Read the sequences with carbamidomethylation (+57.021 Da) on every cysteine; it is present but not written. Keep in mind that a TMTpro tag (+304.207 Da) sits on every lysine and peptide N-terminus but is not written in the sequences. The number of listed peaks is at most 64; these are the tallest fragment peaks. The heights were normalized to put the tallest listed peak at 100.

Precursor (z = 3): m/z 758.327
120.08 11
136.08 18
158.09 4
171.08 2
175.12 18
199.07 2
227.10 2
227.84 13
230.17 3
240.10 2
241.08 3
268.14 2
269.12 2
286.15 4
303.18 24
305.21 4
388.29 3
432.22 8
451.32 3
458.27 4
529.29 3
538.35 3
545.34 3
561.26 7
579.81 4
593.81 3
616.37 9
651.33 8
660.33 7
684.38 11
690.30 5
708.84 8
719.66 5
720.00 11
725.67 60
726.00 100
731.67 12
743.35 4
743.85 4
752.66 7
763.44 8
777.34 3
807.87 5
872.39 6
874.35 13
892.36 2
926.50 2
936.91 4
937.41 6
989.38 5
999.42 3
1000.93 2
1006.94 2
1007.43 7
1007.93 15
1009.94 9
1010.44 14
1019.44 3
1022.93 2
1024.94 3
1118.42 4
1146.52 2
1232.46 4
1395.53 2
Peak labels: {"175.12": "y1", "303.18": "y2", "432.22": "y3", "561.26": "y4", "690.30": "y5", "529.29": "b6 2+", "593.81": "b7 2+", "651.33": "b8 2+", "708.84": "b9 2+", "158.09": "y1-NH3", "286.15": "y2-NH3", "874.35": "y7-H3PO4", "989.38": "y8-H3PO4", "1118.42": "y9-H3PO4", "1232.46": "y10-H3PO4", "1395.53": "y11-H3PO4", "545.34": "b2-NH3", "616.37": "b3-NH3", "763.44": "b4-NH3", "926.50": "b5-NH3", "743.35": "b10-H3PO4 2+", "807.87": "b11-H3PO4 2+", "872.39": "b12-H3PO4 2+", "936.91": "b13-H3PO4 2+", "725.67": "p-H3PO4 3+", "752.66": "p-NH3 3+", "120.08": "imm(F)", "136.08": "imm(Y)", "305.21": "intact tag", "726.00": "p-H3PO4 3+ isotope", "743.85": "b10-H3PO4 2+ isotope", "937.41": "b13-H3PO4 2+ isotope"}
Putative peptide: RTAFYNEDDS[+79.9663]EEEQR
Match confidence: 0.99
PTMs: phosphorylation on S10 | Measured neutral mass: 2271.959 Da

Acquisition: Species: Homo sapiens. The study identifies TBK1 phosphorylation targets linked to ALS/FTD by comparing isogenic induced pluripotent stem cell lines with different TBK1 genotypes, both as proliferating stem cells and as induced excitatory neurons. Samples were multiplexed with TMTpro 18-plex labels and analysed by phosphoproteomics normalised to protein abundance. Sample details: method: TMTpro 18-plex, Orbitrap HCD MS2. Proteins were digested with trypsin. MS/MS fragmentation: HCD.